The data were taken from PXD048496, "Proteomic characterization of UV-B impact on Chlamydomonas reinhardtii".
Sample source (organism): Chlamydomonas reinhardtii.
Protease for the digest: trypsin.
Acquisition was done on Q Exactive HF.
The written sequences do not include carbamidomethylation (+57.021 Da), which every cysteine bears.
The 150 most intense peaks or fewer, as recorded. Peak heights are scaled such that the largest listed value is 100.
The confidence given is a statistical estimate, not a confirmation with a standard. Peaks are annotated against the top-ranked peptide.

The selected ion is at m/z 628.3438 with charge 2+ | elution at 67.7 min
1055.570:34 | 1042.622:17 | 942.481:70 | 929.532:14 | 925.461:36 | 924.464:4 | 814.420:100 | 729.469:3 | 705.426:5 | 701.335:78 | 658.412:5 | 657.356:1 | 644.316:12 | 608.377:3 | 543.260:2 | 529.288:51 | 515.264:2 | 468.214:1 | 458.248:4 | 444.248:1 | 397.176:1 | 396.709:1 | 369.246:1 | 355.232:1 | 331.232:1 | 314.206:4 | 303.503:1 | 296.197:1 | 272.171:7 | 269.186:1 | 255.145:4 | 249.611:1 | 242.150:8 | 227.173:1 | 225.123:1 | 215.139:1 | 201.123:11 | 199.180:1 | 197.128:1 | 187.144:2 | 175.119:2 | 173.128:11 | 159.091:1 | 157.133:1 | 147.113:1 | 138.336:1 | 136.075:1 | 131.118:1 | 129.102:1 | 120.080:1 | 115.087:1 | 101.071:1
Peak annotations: 175.119 (y1 +R), 272.171 (y2 +P), 458.248 (y3 +W), 529.288 (y4 +A), 644.316 (y5 +D), 701.335 (y6 +G), 814.420 (y7 +L), 942.481 (y8 +Q), 1055.570 (y9 +L), 201.123 (b2 +SL), 314.206 (b3 +L), 255.145 (y2-17), 924.464 (y8-18), 296.197 (b3-18), 173.128 (a2), 199.180 (internal LL-28), 227.173 (internal LL), 242.150 (internal LQ), 355.232 (internal LLQ), 101.071 (Imm-Q), 159.091 (Imm-W)
Hits:
- SLLQLGDAWPR (0.99)
Mods: none | Chemical formula: C57H90N16O16 | Bonds covered: 9 of 10 | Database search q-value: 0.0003 | Neutral mass: 1254.673 Da | Residues whose order the peaks leave open: S1-L2